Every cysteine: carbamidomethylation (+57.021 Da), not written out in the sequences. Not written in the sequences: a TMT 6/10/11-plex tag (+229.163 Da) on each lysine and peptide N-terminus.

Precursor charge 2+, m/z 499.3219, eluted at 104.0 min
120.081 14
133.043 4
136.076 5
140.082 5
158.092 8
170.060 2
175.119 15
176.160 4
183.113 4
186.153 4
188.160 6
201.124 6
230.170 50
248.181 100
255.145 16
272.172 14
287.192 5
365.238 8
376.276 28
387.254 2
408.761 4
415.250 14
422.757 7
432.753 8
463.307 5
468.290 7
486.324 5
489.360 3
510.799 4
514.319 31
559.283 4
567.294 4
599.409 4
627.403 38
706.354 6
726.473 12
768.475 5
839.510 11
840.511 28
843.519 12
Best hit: GQVLVPR - 0.99
Mods: only the fixed ones
Formula: C42[13C]4H81N12[15N]O11
Calculated monoisotopic mass: 996.6283 Da
Mass error: +0.9 ppm
Backbone bonds with an ion: 6 of 6
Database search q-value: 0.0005
Observed mass: 996.629 Da
Residues whose order the peaks leave open: none
Ion assignments: 158.092 = y1-NH3, 175.119 = y1, 230.170 = tag ion, 255.145 = y2-NH3, 272.172 = y2, 287.192 = b1, 387.254 = a2, 415.250 = b2, 486.324 = a3, 514.319 = b3, 599.409 = a4, 627.403 = b4, 726.473 = b5

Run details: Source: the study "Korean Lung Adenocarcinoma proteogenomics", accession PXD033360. Species sampled: Homo sapiens. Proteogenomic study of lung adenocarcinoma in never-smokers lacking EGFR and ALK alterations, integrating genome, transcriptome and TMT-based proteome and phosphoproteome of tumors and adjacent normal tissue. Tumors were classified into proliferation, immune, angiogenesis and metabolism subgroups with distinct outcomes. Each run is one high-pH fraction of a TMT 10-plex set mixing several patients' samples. Sample conditions: material: lung tissue; clinical group: never-smoker lung adenocarcinoma without EGFR or ALK alteration; extract: tryptic peptides, high-pH reversed-phase fraction, global proteome; fraction: 1. Protein digestion was performed with trypsin. The instrument was Q Exactive, and the fragmentation method was HCD.